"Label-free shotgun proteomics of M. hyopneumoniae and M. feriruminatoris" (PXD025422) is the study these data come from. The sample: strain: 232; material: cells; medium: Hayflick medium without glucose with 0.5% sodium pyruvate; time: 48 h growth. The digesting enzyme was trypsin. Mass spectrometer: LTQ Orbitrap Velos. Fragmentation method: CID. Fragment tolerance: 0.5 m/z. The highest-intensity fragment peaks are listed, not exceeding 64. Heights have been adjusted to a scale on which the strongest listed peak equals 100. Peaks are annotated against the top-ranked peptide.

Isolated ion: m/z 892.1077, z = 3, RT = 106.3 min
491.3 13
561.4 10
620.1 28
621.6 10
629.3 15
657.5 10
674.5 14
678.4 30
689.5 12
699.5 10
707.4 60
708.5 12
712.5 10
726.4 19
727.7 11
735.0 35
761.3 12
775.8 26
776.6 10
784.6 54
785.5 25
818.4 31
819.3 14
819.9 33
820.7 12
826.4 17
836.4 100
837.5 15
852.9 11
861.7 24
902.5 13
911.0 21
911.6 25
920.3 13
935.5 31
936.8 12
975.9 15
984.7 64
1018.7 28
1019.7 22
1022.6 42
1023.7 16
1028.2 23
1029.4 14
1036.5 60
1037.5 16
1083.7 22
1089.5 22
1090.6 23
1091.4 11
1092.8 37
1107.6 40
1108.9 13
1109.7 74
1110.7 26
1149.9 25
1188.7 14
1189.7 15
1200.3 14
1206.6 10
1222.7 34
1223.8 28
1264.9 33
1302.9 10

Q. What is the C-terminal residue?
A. K, lysine.

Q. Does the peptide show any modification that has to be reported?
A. No, nothing to report.

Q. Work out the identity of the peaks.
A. y4 at 491.3, y6 at 707.4, y7 at 836.4, y8 at 935.5, y9 at 1036.5, y10 at 1107.6, y11 at 1206.6, b13 2+ at 678.4, b14 2+ at 735.0, b15 2+ at 784.6, b16 2+ at 819.9, b18 2+ at 920.3, b19 2+ at 984.7, b20 2+ at 1028.2, b21 2+ at 1092.8, b22 2+ at 1149.9, b23 2+ at 1200.3, b24 2+ at 1264.9, y10-NH3 at 1090.6, y11-NH3 at 1189.7, b21-H2O 2+ at 1083.7, y16 2+ or b17-H2O 2+ at 861.7, y6 13C at 708.5, y7 13C at 837.5, y9 13C at 1037.5, y10-NH3 13C at 1091.4

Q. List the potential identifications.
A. SHDFLNAPAATMVLVATVESENTEK
How sure: 99%